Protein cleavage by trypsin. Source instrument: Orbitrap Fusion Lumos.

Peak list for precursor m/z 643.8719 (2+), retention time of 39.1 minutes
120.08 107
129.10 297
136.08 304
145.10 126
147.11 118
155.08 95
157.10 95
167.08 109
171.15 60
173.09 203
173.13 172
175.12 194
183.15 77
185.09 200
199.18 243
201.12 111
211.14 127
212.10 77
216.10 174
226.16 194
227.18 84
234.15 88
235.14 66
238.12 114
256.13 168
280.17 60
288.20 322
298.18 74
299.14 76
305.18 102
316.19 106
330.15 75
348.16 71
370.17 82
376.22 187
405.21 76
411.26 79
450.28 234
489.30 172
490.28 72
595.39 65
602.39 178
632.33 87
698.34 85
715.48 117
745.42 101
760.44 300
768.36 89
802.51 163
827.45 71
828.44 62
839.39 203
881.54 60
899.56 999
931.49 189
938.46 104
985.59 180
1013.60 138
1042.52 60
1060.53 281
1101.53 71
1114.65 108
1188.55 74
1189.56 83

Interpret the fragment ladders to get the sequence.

The precursor has m/z 643.8719 and charge 2+, which gives a neutral mass of 1285.729 Da.

y series read C-terminus first; origin at water plus a proton (19.018):
y1 147.11: +128.09 = K
y2 234.15: +87.04 = S
y3 305.18: +71.03 = A
y4 376.22: +71.04 = A
y5 489.30: +113.08 = L/I
y6 602.39: +113.09 = L/I
y7 715.48: +113.09 = L/I
y8 802.51: +87.03 = S
y9 899.56: +97.05 = P
y10 1013.60: +114.04 = N
y11 1114.65: +101.05 = T
From the final y ion to the full peptide (MH+): 172.09 = perhaps A + T (order unknown)

Sequence with mass gaps: <172.09>TNPSLLLAASK. L = Leu or Ile.

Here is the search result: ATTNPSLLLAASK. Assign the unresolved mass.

AT weighs 172.085, for the gap of 172.09.
Peptide mass: 1285.724 Da (calculated).

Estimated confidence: 0.99
Fragment matches: y9 (899.56); y1-H2O (129.10); y9(2+) (450.28); b2 (173.09); y4 (376.22); y6 (602.39); y5 (489.30); b3-H2O (256.13); y8 (802.51); y10 (1013.60); a2 (145.10); y1 (147.11); y7 (715.48); y11 (1114.65); y3 (305.18); b2-H2O (155.08); y2 (234.15); b4-H2O (370.17); PSLL internal (411.26); NPS internal (299.14); PSL internal (298.18); PSLLLA internal (595.39); y9-H2O (881.54); PSL-H2O internal (280.17)